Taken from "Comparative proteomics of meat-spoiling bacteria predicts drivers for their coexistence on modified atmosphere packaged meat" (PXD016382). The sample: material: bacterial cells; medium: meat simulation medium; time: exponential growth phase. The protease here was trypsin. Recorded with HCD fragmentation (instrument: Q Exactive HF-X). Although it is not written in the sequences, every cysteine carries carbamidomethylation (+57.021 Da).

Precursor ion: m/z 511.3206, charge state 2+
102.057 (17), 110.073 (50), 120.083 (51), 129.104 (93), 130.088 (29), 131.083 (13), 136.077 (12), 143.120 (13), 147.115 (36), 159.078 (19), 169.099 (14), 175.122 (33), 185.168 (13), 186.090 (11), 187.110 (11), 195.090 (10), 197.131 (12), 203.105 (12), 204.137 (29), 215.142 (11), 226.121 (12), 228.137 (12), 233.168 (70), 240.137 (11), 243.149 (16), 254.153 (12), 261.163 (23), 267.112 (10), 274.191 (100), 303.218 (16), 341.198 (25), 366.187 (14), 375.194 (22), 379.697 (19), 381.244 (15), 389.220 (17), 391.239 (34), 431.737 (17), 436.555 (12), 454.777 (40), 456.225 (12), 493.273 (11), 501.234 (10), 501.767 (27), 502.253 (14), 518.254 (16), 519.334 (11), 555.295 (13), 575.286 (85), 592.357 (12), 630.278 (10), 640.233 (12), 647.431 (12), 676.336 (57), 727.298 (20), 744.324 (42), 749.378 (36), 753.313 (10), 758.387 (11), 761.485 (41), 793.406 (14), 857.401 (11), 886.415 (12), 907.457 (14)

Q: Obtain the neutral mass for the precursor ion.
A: 1020.627 Da, the result of (m/z minus 1.00728) times 2.

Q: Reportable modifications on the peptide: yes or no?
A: No, none.

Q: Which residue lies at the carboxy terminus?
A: Lysine (K).

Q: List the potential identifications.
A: LFNKKPFK
Conf.: high

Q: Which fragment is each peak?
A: 120.083 = Imm-F | 129.104 = y1-H2O | 130.088 = y1-NH3 | 147.115 = y1 | 233.168 = a2 | 243.149 = b2-H2O | 261.163 = b2 | 381.244 = y6^2+ | 391.239 = y3 | 454.777 = y7^2+ | 519.334 = y4 | 647.431 = y5

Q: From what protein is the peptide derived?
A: Glucosamine-6-phosphate deaminase (nagB, A0AB35FYL1, Leuconostoc gelidum), residues 83 to 90; it is shared, with other genes numbering 2.

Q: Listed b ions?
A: b2.

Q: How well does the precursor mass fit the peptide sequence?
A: Calculated m/z 511.3133 implies an error of +14.3 ppm.

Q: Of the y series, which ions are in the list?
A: y1, y3, y4, y5, y6 and y7.